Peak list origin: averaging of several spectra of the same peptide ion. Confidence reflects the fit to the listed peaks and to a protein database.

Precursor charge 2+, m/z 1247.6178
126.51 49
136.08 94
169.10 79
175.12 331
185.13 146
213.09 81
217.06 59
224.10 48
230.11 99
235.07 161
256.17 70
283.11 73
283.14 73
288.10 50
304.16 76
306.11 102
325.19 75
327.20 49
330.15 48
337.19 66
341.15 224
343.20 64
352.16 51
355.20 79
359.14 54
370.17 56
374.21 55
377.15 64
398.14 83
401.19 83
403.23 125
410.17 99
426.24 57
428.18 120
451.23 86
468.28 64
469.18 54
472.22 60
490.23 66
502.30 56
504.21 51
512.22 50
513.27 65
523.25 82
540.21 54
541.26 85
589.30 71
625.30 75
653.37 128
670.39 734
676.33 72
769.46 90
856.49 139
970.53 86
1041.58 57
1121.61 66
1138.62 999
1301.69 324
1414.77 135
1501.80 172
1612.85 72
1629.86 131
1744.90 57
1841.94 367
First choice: LAASM(ox)YPDQSLYPANSVPAVVER, probability 0.99
Modified residues: oxidation on M5; Molecular formula: C110H172N28O36S; Theoretical neutral mass: 2493.2210 Da; Organism: Escherichia coli
Peak labels:
ion	m/z
Imm-Y	136.08
PA internal	169.10
y1	175.12
b2	185.13
PD internal	213.09
SM(ox)-H2O internal	217.06
AAS internal	230.11
SM(ox) internal	235.07
b3	256.17
PAN internal	283.14
ASM(ox)-H2O internal	288.10
y2	304.16
ASM(ox) internal	306.11
b4-H2O	325.19
PDQ internal	341.15
b4	343.20
SVPA internal	355.20
PANS internal	370.17
LYP internal	374.21
AASM(ox) internal	377.15
SM(ox)Y internal	398.14
y3	403.23
b5-CH4SO	426.24
PDQS internal	428.18
ASM(ox)Y internal	469.18
b5-H2O	472.22
b5	490.23
y4	502.30
YPDQ internal	504.21
PDQSL internal	541.26
b6-CH4SO	589.30
y6	670.39
y7	769.46
y8	856.49
y9	970.53
y10	1041.58
y11-NH3	1121.61
y11	1138.62
y12	1301.69
y13	1414.77
y14	1501.80
y15-NH3	1612.85
y15	1629.86
y16	1744.90
y17	1841.94

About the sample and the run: Sample: Escherichia coli. The technique used to fragment the peptides was HCD.